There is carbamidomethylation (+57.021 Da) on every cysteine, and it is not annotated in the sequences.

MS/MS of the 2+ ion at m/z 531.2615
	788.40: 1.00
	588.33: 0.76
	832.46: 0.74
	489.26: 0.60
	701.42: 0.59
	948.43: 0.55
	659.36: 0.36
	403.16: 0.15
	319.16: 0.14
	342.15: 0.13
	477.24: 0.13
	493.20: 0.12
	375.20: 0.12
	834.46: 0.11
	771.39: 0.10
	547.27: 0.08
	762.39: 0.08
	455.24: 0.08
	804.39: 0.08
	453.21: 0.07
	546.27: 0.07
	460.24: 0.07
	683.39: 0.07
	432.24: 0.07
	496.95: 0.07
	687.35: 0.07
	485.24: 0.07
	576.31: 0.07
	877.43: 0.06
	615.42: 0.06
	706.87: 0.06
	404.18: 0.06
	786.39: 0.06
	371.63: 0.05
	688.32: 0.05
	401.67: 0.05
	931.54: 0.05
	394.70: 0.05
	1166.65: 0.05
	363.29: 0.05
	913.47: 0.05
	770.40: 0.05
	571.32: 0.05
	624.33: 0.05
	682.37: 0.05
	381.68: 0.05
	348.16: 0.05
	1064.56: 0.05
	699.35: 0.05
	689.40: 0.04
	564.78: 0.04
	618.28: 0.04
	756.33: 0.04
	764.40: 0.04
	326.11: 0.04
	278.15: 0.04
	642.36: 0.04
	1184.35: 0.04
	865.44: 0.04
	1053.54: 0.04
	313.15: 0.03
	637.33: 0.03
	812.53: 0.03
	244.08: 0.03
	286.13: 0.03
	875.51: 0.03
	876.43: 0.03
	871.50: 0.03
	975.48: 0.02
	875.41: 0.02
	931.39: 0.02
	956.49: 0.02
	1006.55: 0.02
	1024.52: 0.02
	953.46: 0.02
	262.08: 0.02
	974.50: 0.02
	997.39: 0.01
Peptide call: LCELGNPMK (secure, 99%)
Mods: only the fixed ones; Elemental formula: C44H76N12O14S2; Theoretical neutral mass: 1060.5045 Da; Source protein: Integrin alpha-IIb (ITGA2B, P08514); Protein positions: 717-725; Protein's organism: Homo sapiens; Neutral mass: 1060.508 Da; Specificity: one end was not made by the enzyme; Order taken from the database: G5-N6, M8-K9
Peak annotations: 278.15 = y2 | 375.20 = y3 | 394.70 = y7++ | 403.16 = b3 | 546.27 = y5 | 659.36 = y6 | 770.40 = y7-H2O | 788.40 = y7 | 931.39 = y8-NH3 | 948.43 = y8

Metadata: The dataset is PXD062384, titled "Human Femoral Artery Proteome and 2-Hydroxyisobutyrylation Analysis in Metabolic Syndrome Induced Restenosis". Organism: Homo sapiens. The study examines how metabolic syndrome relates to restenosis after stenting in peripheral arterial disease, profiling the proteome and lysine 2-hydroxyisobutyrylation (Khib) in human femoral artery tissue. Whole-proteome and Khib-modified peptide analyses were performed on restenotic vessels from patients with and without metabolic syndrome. The digesting enzyme was trypsin. Source instrument: timsTOF Pro. Fragment m/z values are singly charged equivalents where a charge could be assigned, and as recorded otherwise.